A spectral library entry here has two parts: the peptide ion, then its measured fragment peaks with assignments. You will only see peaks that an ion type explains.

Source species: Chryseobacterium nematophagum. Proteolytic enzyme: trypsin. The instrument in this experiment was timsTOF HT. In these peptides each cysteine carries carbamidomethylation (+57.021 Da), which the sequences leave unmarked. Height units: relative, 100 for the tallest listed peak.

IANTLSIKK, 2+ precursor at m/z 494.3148
299.171 12 b3
329.217 9 int SIK
402.254 9 y7++
475.324 13 y4
588.412 20 y5
689.459 31 y6
803.505 100 y7
856.526 17 y8-H2O
874.532 82 y8
Est. probability: 99%

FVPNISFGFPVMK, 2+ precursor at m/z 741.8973
278.153 2 y2
325.185 8 int PNI
412.220 3 int PNIS
413.216 2 y7++
474.276 19 y4
621.344 3 y5
678.364 17 y6
825.435 16 y7
912.465 23 y8
1025.547 8 y9
1089.547 3 b10-NH3
1139.590 9 y10
1218.645 3 y11-H2O
1219.619 11 y11-NH3
1236.648 100 y11
Est. probability: 99%

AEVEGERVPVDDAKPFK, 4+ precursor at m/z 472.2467
391.233 86 y3
442.246 18 int GERV
519.334 10 y4
525.267 16 b10-NH3++
590.365 25 y5
771.377 9 b7
820.426 42 y7
1016.549 12 y9
1439.764 17 y13-H2O
1457.778 86 y13
1568.815 29 y14-H2O
1586.817 100 y14
Est. probability: 99%